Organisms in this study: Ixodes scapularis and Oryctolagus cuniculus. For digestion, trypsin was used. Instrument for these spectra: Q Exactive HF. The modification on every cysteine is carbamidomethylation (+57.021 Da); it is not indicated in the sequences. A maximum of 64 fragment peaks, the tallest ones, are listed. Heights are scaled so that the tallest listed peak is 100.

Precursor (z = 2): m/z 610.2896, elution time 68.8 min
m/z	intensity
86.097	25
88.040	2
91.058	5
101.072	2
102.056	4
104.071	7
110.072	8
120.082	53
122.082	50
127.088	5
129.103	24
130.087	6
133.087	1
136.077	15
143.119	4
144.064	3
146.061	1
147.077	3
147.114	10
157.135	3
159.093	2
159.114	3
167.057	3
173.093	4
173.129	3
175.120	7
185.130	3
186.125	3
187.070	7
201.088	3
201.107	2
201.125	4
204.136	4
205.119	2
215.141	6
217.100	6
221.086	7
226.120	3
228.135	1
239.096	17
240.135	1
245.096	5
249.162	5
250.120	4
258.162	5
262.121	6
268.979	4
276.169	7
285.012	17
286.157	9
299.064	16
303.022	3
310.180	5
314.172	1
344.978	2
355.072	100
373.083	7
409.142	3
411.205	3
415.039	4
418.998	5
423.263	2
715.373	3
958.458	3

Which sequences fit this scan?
{"FNENYEIYK": "firm"}

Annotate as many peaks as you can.
immonium F (120.08), immonium L/I (86.10), y1-H2O (129.10), immonium Y (136.08), y1 (147.11), y1-NH3 (130.09), b2 (262.12), y2 (310.18), b2-NH3 (245.10), immonium E (102.06), y5 (715.37), y7 (958.46), y3 (423.26)

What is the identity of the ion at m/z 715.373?
Ion y5 is the peak at m/z 715.373: the last 5 residues (YEIYK), charge 1+.

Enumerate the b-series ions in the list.
b2.

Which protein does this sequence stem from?
TEP1-F (A0A4D5RH81, Ixodes scapularis), residues 294 to 302 (not unique: other genes encoding it, 2).